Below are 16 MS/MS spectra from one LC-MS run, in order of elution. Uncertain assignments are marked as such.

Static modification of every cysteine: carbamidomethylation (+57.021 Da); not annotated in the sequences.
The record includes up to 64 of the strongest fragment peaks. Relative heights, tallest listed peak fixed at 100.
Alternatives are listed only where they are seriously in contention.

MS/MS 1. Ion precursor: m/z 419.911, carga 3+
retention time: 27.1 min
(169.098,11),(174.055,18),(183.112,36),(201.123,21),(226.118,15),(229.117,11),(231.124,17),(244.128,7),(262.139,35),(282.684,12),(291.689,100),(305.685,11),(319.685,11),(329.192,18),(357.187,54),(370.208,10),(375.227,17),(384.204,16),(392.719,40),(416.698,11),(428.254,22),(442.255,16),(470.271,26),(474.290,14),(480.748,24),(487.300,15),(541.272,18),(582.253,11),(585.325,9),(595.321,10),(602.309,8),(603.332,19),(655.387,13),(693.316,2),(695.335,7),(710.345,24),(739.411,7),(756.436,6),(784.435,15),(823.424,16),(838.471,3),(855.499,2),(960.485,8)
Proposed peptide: RNTVLAEVVEK
Certainty: very likely
Runners-up: none close
Peaks accounted for: 319.685 (b6-NH3++); 375.227 (y3); 384.204 (b7-NH3++); 392.719 (b7++); 442.255 (b8++); 474.290 (y4); 585.325 (y5-H2O); 603.332 (y5); 655.387 (b6); 756.436 (a7); 784.435 (b7)

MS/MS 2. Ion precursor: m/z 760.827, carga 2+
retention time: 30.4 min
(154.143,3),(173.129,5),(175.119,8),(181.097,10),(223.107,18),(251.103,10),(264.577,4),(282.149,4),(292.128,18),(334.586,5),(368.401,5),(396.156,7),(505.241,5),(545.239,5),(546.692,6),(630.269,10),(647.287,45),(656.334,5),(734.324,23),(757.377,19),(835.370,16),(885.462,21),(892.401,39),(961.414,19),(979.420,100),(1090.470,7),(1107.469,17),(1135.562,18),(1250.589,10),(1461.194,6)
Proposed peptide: YSYQSGTSPTCNR
Certainty: near certain
Runners-up: none close
Peaks accounted for: 175.119 (y1); 223.107 (a2); 251.103 (b2); 292.128 (internal-YQ); 396.156 (b3-H2O); 545.239 (y10-H2O++); 630.269 (y5-NH3); 647.287 (y5); 734.324 (y6); 835.370 (y7); 892.401 (y8); 961.414 (y9-H2O); 979.420 (y9); 1090.470 (y10-NH3); 1107.469 (y10)

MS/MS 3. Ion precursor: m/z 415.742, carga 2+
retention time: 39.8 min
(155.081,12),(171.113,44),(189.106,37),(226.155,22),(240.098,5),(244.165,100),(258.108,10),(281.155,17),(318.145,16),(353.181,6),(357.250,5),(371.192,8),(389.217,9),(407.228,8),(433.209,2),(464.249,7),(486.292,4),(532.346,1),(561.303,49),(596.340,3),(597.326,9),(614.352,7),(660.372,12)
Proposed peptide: AVVPGYPK
Certainty: near certain
Runners-up: none close
Peaks accounted for: 155.081 (internal-PG); 171.113 (b2); 226.155 (y2-H2O); 244.165 (y2); 281.155 (y5++); 318.145 (internal-PGY); 389.217 (y3-H2O); 407.228 (y3); 464.249 (y4); 561.303 (y5); 660.372 (y6)

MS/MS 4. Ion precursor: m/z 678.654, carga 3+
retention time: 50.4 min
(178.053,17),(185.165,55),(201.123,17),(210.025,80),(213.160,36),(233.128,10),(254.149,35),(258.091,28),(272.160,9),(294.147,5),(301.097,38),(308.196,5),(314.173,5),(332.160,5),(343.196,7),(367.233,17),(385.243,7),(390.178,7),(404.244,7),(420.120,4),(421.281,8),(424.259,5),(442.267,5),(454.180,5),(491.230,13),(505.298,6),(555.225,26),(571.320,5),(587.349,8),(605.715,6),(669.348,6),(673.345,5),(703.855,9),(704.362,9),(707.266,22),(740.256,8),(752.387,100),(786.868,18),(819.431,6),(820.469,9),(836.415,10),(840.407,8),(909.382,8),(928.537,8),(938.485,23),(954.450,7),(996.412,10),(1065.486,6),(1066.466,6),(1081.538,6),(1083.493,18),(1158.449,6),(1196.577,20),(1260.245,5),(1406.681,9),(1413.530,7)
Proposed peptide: ASCPDPPIIENGDYTKEK
Certainty: very likely
Runners-up: none close
Peaks accounted for: 301.097 (b3-H2O); 308.196 (internal-PPI); 421.281 (internal-PPII); 505.298 (y4); 703.855 (y12++); 704.362 (y12++ 13C); 752.387 (y13++); 840.407 (y7); 954.450 (y8); 1065.486 (y9-H2O); 1066.466 (y9-NH3); 1083.493 (y9); 1196.577 (y10)

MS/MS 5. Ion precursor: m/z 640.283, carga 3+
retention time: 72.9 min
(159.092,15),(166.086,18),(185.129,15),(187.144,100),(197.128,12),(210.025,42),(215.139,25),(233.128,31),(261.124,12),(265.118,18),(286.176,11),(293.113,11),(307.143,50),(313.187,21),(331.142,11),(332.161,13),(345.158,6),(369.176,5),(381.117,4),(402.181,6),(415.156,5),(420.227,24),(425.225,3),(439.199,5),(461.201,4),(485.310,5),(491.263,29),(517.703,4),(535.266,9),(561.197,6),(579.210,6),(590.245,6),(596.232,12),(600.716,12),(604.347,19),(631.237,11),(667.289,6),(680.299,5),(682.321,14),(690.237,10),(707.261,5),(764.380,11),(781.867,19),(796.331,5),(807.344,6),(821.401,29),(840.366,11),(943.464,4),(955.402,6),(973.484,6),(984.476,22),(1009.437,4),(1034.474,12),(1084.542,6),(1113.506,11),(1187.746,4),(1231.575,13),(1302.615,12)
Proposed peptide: YENGDQVEYGCLAICK
Certainty: near certain
Runners-up: none close
Peaks accounted for: 265.118 (a2); 293.113 (b2); 307.143 (y2); 331.142 (internal-GCL); 345.158 (internal-CLA); 402.181 (internal-GCLA); 415.156 (internal-NGDQ); 420.227 (y3); 491.263 (y4); 561.197 (b5-H2O); 579.210 (b5); 604.347 (y5); 690.237 (b6-NH3); 707.261 (b6); 764.380 (y6); 821.401 (y7); 984.476 (y8); 1113.506 (y9)
Probably mixed in: TLAAPYAEEYKEQMFK, charge 3, m/z 640.31; its peaks: 215.139 (b2); 286.176 (b3); 425.225 (y3); 682.321 (y5); 973.484 (y7)

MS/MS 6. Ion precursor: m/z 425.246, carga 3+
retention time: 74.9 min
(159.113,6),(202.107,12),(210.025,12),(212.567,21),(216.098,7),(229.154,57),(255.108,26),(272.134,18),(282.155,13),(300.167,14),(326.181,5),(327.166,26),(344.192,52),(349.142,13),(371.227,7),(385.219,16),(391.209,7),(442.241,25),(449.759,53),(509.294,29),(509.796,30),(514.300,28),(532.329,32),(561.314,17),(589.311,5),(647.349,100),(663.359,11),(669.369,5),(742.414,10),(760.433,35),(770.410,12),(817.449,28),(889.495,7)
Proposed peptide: KTNLGLDRFPI
Certainty: near certain
Runners-up: none close
Peaks accounted for: 216.098 (internal-TN); 229.154 (y2); 272.134 (internal-DR); 326.181 (b3-H2O); 327.166 (b3-NH3); 344.192 (b3); 385.219 (internal-LDR); 442.241 (internal-GLDR); 449.759 (b8++); 514.300 (b5); 532.329 (y4); 647.349 (y5); 742.414 (b7); 760.433 (y6); 817.449 (y7)

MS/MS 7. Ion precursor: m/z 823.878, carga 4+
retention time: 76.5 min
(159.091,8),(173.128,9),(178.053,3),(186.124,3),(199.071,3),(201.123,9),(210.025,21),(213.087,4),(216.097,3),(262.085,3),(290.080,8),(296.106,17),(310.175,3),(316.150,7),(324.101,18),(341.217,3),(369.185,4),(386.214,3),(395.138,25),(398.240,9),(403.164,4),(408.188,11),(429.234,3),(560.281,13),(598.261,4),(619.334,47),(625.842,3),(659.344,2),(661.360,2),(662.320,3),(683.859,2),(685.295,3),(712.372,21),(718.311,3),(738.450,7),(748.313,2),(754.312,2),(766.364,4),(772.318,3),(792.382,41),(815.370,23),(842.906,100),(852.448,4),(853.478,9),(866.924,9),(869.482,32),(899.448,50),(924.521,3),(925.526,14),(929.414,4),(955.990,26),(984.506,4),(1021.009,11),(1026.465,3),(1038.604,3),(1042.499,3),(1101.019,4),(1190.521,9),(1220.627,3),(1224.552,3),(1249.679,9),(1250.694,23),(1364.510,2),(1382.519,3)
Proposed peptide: EDGKWSSSTDCELITCGEPRDPLVSSPNR
Certainty: very likely
Runners-up: none close
Peaks accounted for: 159.091 (imm W); 186.124 (internal-GK); 213.087 (internal-DP); 262.085 (internal-TC); 290.080 (internal-CE); 369.185 (y3-NH3); 386.214 (y3); 403.164 (internal-CEL); 560.281 (y5); 598.261 (b5-H2O); 619.334 (y11++); 659.344 (y6); 683.859 (y12++); 685.295 (b6-H2O); 712.372 (y13++); 748.313 (b13++); 772.318 (b7-H2O); 792.382 (y14++); 842.906 (y15++); 852.448 (y8-NH3); 869.482 (y8); 899.448 (y16++); 955.990 (y17++); 984.506 (y9); 1220.627 (y11-NH3); 1364.510 (b12-H2O); 1382.519 (b12)

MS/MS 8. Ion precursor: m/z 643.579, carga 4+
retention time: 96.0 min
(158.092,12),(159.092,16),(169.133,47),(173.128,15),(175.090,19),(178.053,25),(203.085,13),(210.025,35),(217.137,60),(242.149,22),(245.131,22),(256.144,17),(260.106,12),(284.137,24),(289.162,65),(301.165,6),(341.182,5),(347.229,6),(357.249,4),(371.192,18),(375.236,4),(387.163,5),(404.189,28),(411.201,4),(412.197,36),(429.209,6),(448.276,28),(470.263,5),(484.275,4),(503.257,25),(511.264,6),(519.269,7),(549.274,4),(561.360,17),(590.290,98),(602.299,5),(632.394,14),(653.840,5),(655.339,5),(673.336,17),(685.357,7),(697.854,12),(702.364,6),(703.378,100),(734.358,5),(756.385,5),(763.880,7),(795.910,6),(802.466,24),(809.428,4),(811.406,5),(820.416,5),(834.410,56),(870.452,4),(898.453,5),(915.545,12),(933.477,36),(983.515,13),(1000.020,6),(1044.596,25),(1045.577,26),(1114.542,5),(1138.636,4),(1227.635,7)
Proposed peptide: IMGGDKAPDKTIPWQVMLSVDGGR
Certainty: near certain
Runners-up: none close
Peaks accounted for: 158.092 (y1-NH3); 159.092 (imm W); 217.137 (a2); 245.131 (b2); 256.144 (internal-PW-CO); 284.137 (internal-PW); 289.162 (y3); 341.182 (internal-PDK); 387.163 (y4-NH3); 404.189 (y4); 412.197 (internal-PWQ); 503.257 (y5); 511.264 (internal-PWQV); 549.274 (b11-NH3++); 590.290 (y6); 602.299 (b6); 653.840 (b13-H2O++); 673.336 (b7); 685.357 (y7-H2O); 703.378 (y7); 811.406 (b15-NH3++); 834.410 (y8); 933.477 (y9); 1114.542 (b11); 1227.635 (b12)

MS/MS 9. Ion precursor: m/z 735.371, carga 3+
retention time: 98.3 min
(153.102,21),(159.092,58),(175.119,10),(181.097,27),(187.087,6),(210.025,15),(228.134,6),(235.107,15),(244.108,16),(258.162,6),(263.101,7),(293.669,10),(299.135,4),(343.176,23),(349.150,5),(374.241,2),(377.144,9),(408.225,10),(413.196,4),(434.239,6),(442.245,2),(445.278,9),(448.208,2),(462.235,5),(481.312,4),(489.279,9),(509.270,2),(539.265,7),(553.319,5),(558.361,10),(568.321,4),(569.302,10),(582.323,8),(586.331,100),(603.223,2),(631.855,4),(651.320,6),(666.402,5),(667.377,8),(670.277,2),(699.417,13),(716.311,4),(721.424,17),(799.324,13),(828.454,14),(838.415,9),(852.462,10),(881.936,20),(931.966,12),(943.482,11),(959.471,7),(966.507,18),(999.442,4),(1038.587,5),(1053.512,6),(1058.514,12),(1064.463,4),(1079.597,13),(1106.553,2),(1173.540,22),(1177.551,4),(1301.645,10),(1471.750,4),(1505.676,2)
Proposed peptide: VGWVSGFGLKDDDEIPSNLR
Certainty: near certain
Runners-up: none close
Peaks accounted for: 159.092 (imm W); 175.119 (y1); 228.134 (internal-NL); 244.108 (internal-GW); 293.669 (y5++); 299.135 (internal-PSN); 343.176 (b3); 349.150 (internal-SGFG); 442.245 (b4); 489.279 (y4); 568.321 (y5-H2O); 569.302 (y5-NH3); 586.331 (y5); 651.320 (y11++); 699.417 (y6); 828.454 (y7); 838.415 (y15++); 881.936 (y16++); 943.482 (y8); 1058.514 (y9); 1173.540 (y10); 1301.645 (y11); 1471.750 (y13); 1505.676 (b14)

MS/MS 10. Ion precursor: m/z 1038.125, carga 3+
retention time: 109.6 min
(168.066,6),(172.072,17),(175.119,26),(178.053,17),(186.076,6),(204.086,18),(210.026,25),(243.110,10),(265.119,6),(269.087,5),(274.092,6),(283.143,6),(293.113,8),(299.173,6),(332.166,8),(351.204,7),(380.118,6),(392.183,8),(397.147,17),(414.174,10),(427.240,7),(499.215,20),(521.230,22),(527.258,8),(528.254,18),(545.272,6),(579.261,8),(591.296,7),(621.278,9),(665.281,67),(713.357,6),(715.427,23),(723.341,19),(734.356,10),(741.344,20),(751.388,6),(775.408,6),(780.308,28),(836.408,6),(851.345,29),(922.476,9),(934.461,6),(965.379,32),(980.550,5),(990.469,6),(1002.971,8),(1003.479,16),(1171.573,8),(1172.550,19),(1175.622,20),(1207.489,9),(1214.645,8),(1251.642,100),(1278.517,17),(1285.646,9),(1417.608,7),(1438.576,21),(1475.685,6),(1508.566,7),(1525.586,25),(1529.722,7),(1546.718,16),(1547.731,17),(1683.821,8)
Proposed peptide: MGTSMLLPTAGGDLEISCANQNADGSCWR
Certainty: very likely
Runners-up: none close
Peaks accounted for: 175.119 (y1); 332.166 (internal-SML); 499.215 (internal-PTAGGD); 521.230 (y3); 621.278 (b6); 665.281 (y5); 734.356 (b7); 780.308 (y6); 851.345 (y7); 965.379 (y8); 1207.489 (y10); 1278.517 (y11); 1508.566 (y13-NH3); 1525.586 (y13)

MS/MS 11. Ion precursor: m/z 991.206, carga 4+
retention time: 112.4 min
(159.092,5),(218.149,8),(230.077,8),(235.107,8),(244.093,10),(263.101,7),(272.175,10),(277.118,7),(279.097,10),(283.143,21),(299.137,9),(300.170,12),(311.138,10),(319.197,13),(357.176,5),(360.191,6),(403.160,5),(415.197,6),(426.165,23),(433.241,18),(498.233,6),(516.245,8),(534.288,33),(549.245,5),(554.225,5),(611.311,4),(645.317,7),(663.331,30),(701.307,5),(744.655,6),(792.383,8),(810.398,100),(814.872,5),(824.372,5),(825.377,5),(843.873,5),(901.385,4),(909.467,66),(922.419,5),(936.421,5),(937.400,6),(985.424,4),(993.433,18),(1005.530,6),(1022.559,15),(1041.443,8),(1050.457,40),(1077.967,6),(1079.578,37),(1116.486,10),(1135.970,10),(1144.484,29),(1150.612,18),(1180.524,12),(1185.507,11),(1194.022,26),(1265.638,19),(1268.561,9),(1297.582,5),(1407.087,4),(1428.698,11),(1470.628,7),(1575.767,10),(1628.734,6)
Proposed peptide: IWDTIEKHDTGCTAGGGADNMGVFYDAGLVFETNTAK
Certainty: near certain
Runners-up: none close
Peaks accounted for: 159.092 (imm W); 218.149 (y2); 230.077 (internal-DN); 244.093 (internal-GAD); 272.175 (a2); 277.118 (internal-FE); 279.097 (internal-YD); 283.143 (internal-FY-CO); 300.170 (b2); 311.138 (internal-FY); 319.197 (y3); 357.176 (internal-DAGL); 403.160 (internal-WDT); 415.197 (b3); 426.165 (internal-FYD); 433.241 (y4); 498.233 (b4-H2O); 516.245 (b4); 534.288 (y5); 645.317 (y6-H2O); 663.331 (y6); 792.383 (y7-H2O); 810.398 (y7); 814.872 (b14++); 909.467 (y8); 993.433 (b19++); 1022.559 (y9); 1041.443 (b20-H2O++); 1050.457 (b20++); 1079.578 (y10); 1135.970 (b22-NH3++); 1144.484 (b22++); 1150.612 (y11); 1185.507 (b23-NH3++); 1194.022 (b23++); 1265.638 (y12); 1428.698 (y13); 1470.628 (b28++); 1575.767 (y14); 1628.734 (b14)

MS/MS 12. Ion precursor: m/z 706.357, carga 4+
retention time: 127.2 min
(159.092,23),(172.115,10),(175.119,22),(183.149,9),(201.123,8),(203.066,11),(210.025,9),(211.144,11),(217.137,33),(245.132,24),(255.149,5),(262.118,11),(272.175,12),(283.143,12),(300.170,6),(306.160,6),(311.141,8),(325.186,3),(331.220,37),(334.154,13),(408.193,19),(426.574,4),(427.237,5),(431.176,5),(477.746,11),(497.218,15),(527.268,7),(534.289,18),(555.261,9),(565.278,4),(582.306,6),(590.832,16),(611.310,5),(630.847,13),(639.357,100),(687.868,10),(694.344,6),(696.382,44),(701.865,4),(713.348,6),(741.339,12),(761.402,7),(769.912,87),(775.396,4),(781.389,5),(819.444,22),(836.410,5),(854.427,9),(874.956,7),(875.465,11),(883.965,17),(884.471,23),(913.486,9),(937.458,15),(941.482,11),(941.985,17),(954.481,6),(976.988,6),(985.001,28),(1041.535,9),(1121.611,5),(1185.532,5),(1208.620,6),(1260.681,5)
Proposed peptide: MLYFWISDEVFNPLITAAHQDRR
Certainty: near certain
Runners-up: none close
Peaks accounted for: 159.092 (imm W); 175.119 (y1); 183.149 (internal-PL-CO); 201.123 (internal-IS); 203.066 (internal-SD); 211.144 (internal-PL); 217.137 (a2); 245.132 (b2); 262.118 (internal-FN); 272.175 (internal-WI-CO); 283.143 (internal-YF-CO); 300.170 (internal-WI); 306.160 (internal-FW-CO); 311.141 (internal-YF); 325.186 (internal-NPL); 331.220 (y2); 334.154 (internal-FW); 408.193 (b3); 426.574 (y11+++); 431.176 (internal-SDEV); 477.746 (y8++); 497.218 (internal-YFW); 527.268 (a4); 534.289 (y9++); 555.261 (b4); 590.832 (y10++); 630.847 (y11-NH3++); 639.357 (y11++); 687.868 (y12-NH3++); 694.344 (y5-NH3); 696.382 (y12++); 701.865 (parent-H2O++++); 713.348 (a5); 741.339 (b5); 761.402 (y13-NH3++); 769.912 (y13++); 819.444 (y14++); 836.410 (b6-H2O); 854.427 (b6); 874.956 (y15-H2O++); 875.465 (y15-NH3++); 883.965 (y15++); 884.471 (y15++ 13C); 937.458 (y8-NH3); 941.482 (y16++); 941.985 (y16++ 13C); 954.481 (y8); 985.001 (y17++); 1041.535 (y18++); 1185.532 (b9); 1260.681 (y11-NH3)

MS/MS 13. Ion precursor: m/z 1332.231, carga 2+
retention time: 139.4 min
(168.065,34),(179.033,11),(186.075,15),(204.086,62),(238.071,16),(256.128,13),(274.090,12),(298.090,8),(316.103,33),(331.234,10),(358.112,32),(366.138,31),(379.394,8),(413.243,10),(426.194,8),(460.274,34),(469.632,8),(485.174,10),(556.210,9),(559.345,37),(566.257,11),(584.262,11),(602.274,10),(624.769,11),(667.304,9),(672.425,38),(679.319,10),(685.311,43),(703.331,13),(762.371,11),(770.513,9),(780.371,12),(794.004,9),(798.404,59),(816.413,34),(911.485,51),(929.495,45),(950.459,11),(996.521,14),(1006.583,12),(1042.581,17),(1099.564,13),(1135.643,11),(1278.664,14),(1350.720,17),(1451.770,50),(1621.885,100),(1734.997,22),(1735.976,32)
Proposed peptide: LPGTSTSATLIGLTSGASYNVIVEALK
Certainty: very likely
Runners-up: none close
Peaks accounted for: 256.128 (internal-PGT); 331.234 (y3); 413.243 (internal-IVEA); 460.274 (y4); 559.345 (y5); 672.425 (y6); 798.404 (b9-H2O); 816.413 (b9); 911.485 (b10-H2O); 929.495 (b10); 1042.581 (b11); 1135.643 (y10); 1350.720 (y13); 1451.770 (y14); 1621.885 (y16); 1734.997 (y17)

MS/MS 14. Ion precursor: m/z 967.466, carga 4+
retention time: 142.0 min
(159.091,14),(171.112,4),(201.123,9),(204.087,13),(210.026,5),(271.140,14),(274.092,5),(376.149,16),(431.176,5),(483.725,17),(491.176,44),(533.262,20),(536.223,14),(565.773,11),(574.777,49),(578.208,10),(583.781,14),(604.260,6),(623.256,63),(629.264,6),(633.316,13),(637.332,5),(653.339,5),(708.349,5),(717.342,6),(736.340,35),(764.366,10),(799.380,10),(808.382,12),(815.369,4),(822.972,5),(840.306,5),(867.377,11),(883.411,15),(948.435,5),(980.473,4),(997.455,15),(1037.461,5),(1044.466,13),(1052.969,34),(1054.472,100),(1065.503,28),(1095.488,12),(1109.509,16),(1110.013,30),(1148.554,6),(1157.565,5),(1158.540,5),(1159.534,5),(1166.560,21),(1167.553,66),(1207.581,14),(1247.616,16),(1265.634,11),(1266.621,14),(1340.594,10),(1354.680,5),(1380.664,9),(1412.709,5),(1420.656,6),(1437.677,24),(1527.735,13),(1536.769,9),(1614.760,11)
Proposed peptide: TDQHFHTVVTVFDSPYDDIIVGNVLGNFLSCSGGR
Certainty: near certain
Runners-up: none close
Peaks accounted for: 171.112 (internal-LG); 201.123 (internal-TV); 271.140 (internal-VGN); 376.149 (internal-PYD); 483.725 (b8++); 491.176 (internal-PYDD); 533.262 (b9++); 536.223 (y5); 574.777 (b10-H2O++); 583.781 (b10++); 604.260 (internal-PYDDI); 623.256 (y6); 629.264 (b5); 633.316 (b11++); 717.342 (internal-PYDDII); 736.340 (y7); 764.366 (b13++); 799.380 (b14-NH3++); 867.377 (b7); 883.411 (y8); 948.435 (b8-H2O); 997.455 (y9); 1037.461 (y10-NH3); 1044.466 (b18-NH3++); 1052.969 (b18++); 1054.472 (y10); 1065.503 (b9); 1109.509 (b19++); 1110.013 (b19++ 13C); 1148.554 (b10-H2O); 1166.560 (b10); 1167.553 (y11); 1247.616 (b11-H2O); 1265.634 (b11); 1266.621 (y12); 1380.664 (y13); 1412.709 (b12); 1420.656 (y14-NH3); 1437.677 (y14); 1527.735 (b13); 1536.769 (y15); 1614.760 (b14)

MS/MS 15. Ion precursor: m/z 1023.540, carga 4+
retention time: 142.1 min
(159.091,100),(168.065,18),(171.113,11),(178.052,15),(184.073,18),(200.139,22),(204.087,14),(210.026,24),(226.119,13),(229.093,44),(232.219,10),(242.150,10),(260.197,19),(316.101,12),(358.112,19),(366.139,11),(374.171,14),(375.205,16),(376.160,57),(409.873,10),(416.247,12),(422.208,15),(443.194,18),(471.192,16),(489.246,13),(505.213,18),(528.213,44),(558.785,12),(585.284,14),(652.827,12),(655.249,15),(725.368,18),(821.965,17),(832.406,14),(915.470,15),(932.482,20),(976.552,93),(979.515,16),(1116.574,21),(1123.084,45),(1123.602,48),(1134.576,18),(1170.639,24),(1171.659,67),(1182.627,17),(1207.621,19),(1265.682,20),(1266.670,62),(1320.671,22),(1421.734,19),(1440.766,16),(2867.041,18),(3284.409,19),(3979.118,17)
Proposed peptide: NNFLKDSITTWQITAISLSKTHGICVADPFEMIVLK
Certainty: very likely
Runners-up: none close
Peaks accounted for: 159.091 (imm W); 171.113 (internal-GI); 229.093 (b2); 242.150 (internal-QI); 260.197 (y2); 374.171 (internal-PFE); 375.205 (internal-NFL); 376.160 (b3); 416.247 (internal-SLSK); 489.246 (b4); 505.213 (internal-PFEM); 558.785 (b10-H2O++); 915.470 (y16++); 932.482 (b8); 976.552 (y8); 979.515 (y17++); 1116.574 (b10-H2O); 1123.084 (y20++); 1134.576 (b10); 1170.639 (y21-H2O++); 1265.682 (y23++); 1320.671 (b11); 1421.734 (y12)

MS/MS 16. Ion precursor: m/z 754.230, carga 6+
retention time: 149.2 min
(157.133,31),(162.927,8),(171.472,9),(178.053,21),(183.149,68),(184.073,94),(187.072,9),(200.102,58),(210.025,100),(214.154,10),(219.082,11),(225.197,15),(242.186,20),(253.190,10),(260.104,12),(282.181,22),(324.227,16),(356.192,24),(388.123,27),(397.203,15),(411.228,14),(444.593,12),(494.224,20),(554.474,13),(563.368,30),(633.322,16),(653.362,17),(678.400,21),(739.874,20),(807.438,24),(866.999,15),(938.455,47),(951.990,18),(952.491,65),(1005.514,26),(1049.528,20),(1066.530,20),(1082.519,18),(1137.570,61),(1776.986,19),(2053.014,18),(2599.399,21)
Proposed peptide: LAPLADNMQAQLKPLAENMQAQLKPLVDNVQAQMEDLFRK
Certainty: toss-up
Runners-up: none close
Peaks accounted for: 157.133 (a2); 282.181 (b3); 563.368 (y4); 633.322 (y10++); 678.400 (y5); 739.874 (y12++); 807.438 (y6); 951.990 (y16++); 1049.528 (y8-NH3); 1066.530 (y8); 1137.570 (y9)

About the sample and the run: Derived from Salmo salar. Cleavage enzyme: trypsin. Recorded on Q Exactive.